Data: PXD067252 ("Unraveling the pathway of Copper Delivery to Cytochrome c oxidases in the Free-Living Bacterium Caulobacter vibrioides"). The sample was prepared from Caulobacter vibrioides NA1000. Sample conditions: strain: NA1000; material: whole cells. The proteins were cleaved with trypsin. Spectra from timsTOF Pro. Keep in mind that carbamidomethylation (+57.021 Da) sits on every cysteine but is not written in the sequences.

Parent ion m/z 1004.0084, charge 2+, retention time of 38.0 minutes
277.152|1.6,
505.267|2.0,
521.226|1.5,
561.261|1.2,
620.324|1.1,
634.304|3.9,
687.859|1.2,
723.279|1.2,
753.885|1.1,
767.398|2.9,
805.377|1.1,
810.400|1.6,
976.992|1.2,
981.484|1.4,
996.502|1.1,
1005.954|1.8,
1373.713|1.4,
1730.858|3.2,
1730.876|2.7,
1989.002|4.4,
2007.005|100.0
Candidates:
1) YILDEPTTGLHFEDTKK	fairly confident, 90%
Modified residues: none | Elemental formula: C91H139N21O30 | Error: +1.3 ppm | Matched intensity: 84% | Cleavages seen: 5 of 16 | Protein: UvrABC system protein A (uvrA, A0A0H3CB72) | Species: Caulobacter vibrioides | Observed mass: 2006.002 Da
Fragment matches:
277.152|1.6 <b2>,
505.267|2.0 <b4>,
521.226|1.5 <unassigned>,
561.261|1.2 <unassigned>,
620.324|1.1 <y5>,
634.304|3.9 <b5>,
687.859|1.2 <unassigned>,
723.279|1.2 <unassigned>,
753.885|1.1 <unassigned>,
767.398|2.9 <y6>,
805.377|1.1 <unassigned>,
810.400|1.6 <unassigned>,
976.992|1.2 <unassigned>,
981.484|1.4 <unassigned>,
996.502|1.1 <unassigned>,
1005.954|1.8 <unassigned>,
1373.713|1.4 <y12>,
1730.858|3.2 <y15>,
1730.876|2.7 <unassigned>,
1989.002|4.4 <unassigned>,
2007.005|100.0 <prec>